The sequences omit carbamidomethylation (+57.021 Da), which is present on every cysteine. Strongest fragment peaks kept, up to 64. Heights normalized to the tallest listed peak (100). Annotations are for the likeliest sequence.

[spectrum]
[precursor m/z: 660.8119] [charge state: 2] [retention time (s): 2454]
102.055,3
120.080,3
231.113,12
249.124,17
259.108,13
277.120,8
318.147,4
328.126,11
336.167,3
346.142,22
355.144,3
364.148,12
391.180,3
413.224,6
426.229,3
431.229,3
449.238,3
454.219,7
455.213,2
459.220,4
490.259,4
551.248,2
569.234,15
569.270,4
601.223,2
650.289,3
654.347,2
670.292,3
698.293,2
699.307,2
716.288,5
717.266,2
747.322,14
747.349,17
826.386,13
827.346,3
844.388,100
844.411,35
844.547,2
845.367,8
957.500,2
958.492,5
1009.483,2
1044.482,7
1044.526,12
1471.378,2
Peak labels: [(844.388, "y7"), (346.142, "b3-H2O"), (249.124, "a2"), (747.322, "y6"), (826.386, "y7-H2O"), (259.108, "b2-H2O"), (364.148, "b3"), (277.120, "b2"), (490.259, "y4"), (459.220, "b4-H2O"), (650.289, "y5"), (102.055, "a1"), (120.080, "immonium F"), (355.144, "internal PPC"), (827.346, "y7-NH3"), (391.180, "y3")]
First choice: EFSLPPCVDEK [near certain]
Bonds covered: 7 of 10
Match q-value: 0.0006
From protein: Outer dense fiber protein 1 (ODF1, G2HE25)
Protein positions: 174-184
Protein's organism: Pan troglodytes
Observed mass: 1319.609 Da

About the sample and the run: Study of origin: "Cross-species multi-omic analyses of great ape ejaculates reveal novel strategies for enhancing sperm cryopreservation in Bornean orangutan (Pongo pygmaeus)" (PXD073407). Species listed for the study: Pan troglodytes and Pongo pygmaeus. Recorded for this sample: material: sperm cells. Protease for the digest: trypsin. Measurements were performed with Orbitrap Fusion as the instrument.